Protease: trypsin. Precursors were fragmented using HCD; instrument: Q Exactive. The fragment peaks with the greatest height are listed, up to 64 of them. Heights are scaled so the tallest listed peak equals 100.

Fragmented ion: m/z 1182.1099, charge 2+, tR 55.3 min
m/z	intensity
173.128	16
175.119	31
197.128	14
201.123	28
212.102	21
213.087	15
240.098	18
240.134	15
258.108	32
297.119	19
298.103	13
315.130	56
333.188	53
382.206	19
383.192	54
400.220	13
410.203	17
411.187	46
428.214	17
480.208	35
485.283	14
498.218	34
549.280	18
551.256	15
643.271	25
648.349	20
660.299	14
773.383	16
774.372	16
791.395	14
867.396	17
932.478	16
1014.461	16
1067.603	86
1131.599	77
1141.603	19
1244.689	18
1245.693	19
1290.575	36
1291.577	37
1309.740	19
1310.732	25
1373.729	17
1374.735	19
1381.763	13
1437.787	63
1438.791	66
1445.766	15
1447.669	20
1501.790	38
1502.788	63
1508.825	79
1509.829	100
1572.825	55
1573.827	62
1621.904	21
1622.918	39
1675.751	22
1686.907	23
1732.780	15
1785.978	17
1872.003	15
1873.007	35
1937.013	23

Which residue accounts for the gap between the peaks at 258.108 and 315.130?
Observed 57.022, residue mass 57.021, matched to glycine (G).

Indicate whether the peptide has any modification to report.
Yes. Modification(s): carbamidomethylation on C14 and oxidation on M20.

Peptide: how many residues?
21 residues long.

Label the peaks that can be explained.
- 175.119: y1+
- 240.098: b2-H2O+
- 258.108: b2+
- 297.119: b3-H2O+
- 298.103: b3-NH3+
- 315.130: b3+
- 400.220: a4+
- 410.203: b4-H2O+
- 411.187: b4-NH3+
- 428.214: b4+
- 485.283: y4-CH4SO+
- 498.218: b5-NH3+
- 549.280: y4+
- 648.349: y5+
- 660.299: b6-H2O+
- 773.383: b7-H2O+
- 774.372: b7-NH3+
- 791.395: b7+
- 1067.603: y9-CH4SO+
- 1131.599: y9+
- 1244.689: y10+
- 1245.693: y10+ isotope
- 1373.729: y11+
- 1374.735: y11+ isotope
- 1437.787: y13-CH4SO+
- 1438.791: y13-CH4SO+ isotope
- 1501.790: y13+
- 1502.788: y13+ isotope
- 1508.825: y14-CH4SO+
- 1509.829: y14-CH4SO+ isotope
- 1572.825: y14+
- 1573.827: y14+ isotope
- 1621.904: y15-CH4SO+
- 1622.918: y15-CH4SO+ isotope
- 1872.003: y17-CH4SO+

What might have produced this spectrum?
QEGISYIAGAELPC[Carbamidomethyl]LIVNIM[Oxidation]R 99%

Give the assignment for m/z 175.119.
m/z 175.119: y1+, the last residue (R), charge 1+.